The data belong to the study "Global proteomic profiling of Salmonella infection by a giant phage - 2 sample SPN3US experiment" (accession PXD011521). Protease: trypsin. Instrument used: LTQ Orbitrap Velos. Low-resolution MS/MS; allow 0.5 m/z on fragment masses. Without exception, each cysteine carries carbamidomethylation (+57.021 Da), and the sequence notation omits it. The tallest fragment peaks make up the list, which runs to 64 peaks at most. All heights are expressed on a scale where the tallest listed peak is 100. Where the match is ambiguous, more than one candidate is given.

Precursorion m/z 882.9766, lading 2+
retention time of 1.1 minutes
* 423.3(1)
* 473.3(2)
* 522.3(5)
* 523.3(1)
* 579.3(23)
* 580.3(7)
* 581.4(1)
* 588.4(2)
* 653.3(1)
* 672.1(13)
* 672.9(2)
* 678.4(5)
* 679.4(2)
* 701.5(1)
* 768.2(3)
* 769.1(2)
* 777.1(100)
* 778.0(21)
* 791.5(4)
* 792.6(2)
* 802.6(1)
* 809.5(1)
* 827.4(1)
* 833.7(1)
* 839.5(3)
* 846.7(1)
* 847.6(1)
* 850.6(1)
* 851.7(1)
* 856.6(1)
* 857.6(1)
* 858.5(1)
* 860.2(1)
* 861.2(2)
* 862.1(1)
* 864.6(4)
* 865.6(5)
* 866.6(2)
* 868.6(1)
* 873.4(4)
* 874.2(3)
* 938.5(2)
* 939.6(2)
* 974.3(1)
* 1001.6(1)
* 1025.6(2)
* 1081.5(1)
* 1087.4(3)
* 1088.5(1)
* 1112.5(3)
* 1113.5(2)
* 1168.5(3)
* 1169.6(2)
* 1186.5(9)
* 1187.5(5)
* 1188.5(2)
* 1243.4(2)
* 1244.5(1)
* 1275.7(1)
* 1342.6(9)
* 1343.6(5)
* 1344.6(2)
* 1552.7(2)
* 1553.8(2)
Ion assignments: y(4) at 473.3 | y(8) at 873.4 | y(12) at 1342.6 | y(12)^2 at 672.1 | y(14)^2 at 777.1 | y(10)-18 at 1112.5 | a(8) at 864.6 | y(12)+i at 1343.6
Peptide call: VIPLPDEQATLDLGQR - 0.99
Modifications: none; Theoretical neutral mass: 1763.9418 Da; Intensity explained: 47%; Bond coverage: 4 of 15; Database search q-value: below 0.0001; Precursor neutral mass: 1763.939 Da; Order taken from the database: V1-I2, P3-L4, P5-Q8, A9-D12, L13-R16